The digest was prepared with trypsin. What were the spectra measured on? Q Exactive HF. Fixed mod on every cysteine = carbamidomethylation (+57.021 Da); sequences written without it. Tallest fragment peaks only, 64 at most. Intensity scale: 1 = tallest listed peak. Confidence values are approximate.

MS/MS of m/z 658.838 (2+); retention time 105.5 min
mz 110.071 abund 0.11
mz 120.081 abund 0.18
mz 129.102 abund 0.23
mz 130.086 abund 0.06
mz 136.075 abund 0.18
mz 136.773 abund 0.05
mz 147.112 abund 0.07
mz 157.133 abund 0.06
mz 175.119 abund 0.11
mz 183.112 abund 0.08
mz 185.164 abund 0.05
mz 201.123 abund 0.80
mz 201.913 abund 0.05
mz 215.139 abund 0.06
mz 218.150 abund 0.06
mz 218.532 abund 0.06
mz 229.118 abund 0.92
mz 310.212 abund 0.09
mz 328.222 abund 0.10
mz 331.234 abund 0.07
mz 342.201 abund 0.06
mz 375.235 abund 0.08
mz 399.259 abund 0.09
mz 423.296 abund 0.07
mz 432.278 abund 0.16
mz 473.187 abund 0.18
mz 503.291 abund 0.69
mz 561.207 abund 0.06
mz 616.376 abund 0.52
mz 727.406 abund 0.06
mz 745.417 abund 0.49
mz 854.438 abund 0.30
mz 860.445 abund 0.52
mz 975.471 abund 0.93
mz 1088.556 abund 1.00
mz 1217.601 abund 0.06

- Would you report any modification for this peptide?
  Negative.

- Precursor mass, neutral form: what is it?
  Multiplying (m/z − 1.00728) by 2 gives a neutral mass of 1315.661 Da.

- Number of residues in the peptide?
  12 residues long.

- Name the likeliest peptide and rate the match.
  VEIDDEIGALSR
Chance of being right: 99%
Other candidates: none

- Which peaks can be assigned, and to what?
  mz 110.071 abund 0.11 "unknown"
mz 120.081 abund 0.18 "unknown"
mz 129.102 abund 0.23 "unknown"
mz 130.086 abund 0.06 "unknown"
mz 136.075 abund 0.18 "unknown"
mz 136.773 abund 0.05 "unknown"
mz 147.112 abund 0.07 "unknown"
mz 157.133 abund 0.06 "unknown"
mz 175.119 abund 0.11 "y1"
mz 183.112 abund 0.08 "unknown"
mz 185.164 abund 0.05 "unknown"
mz 201.123 abund 0.80 "a2"
mz 201.913 abund 0.05 "unknown"
mz 215.139 abund 0.06 "unknown"
mz 218.150 abund 0.06 "unknown"
mz 218.532 abund 0.06 "unknown"
mz 229.118 abund 0.92 "b2"
mz 310.212 abund 0.09 "unknown"
mz 328.222 abund 0.10 "unknown"
mz 331.234 abund 0.07 "unknown"
mz 342.201 abund 0.06 "b3"
mz 375.235 abund 0.08 "y3"
mz 399.259 abund 0.09 "unknown"
mz 423.296 abund 0.07 "unknown"
mz 432.278 abund 0.16 "unknown"
mz 473.187 abund 0.18 "internal EIDD"
mz 503.291 abund 0.69 "y5"
mz 561.207 abund 0.06 "unknown"
mz 616.376 abund 0.52 "y6"
mz 727.406 abund 0.06 "y7-H2O"
mz 745.417 abund 0.49 "y7"
mz 854.438 abund 0.30 "unknown"
mz 860.445 abund 0.52 "y8"
mz 975.471 abund 0.93 "y9"
mz 1088.556 abund 1.00 "y10"
mz 1217.601 abund 0.06 "y11"